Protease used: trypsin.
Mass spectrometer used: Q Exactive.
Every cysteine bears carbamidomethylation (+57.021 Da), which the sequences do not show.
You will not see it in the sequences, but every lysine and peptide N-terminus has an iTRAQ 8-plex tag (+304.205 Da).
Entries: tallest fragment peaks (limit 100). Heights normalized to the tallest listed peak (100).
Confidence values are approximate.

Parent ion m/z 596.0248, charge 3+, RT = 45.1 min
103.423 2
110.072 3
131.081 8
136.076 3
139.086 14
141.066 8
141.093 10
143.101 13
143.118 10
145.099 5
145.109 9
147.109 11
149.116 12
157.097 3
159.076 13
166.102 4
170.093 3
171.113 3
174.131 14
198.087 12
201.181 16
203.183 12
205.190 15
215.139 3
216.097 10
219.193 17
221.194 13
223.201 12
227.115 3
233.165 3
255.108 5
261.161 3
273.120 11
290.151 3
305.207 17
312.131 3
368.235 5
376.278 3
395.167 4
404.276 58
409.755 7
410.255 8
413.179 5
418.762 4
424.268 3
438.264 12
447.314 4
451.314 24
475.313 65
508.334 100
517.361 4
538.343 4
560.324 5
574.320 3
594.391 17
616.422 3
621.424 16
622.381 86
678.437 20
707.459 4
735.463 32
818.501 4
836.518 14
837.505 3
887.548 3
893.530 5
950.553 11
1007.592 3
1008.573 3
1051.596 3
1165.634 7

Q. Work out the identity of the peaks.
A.
  451.314 y1
  508.334 y2
  621.424 y3
  678.437 y4
  418.762 y6++
  1051.596 y9
  404.276 b1
  475.313 b2
  622.381 b3
  735.463 b4
  836.518 b5
  893.530 b6
  950.553 b7
  1165.634 b10
  409.755 y6-H2O++
  438.264 y7-H2O++
  818.501 b5-H2O
  376.278 a1
  447.314 a2
  594.391 a3
  131.081 internal TG-CO
  141.066 internal TG-H2O
  143.118 internal GL-CO
  159.076 internal TG
  171.113 internal GL
  198.087 internal TGG-H2O
  215.139 internal IT
  216.097 internal TGG

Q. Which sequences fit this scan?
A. VAFITGGGTGLGK
Match confidence: high

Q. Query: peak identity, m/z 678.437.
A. mz=678.437; ion=y4; description=the last 4 residues (GLGK), charge 1+

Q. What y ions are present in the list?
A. y1, y2, y3, y4, y6 and y9.

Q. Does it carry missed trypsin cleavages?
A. Missed cleavages: none.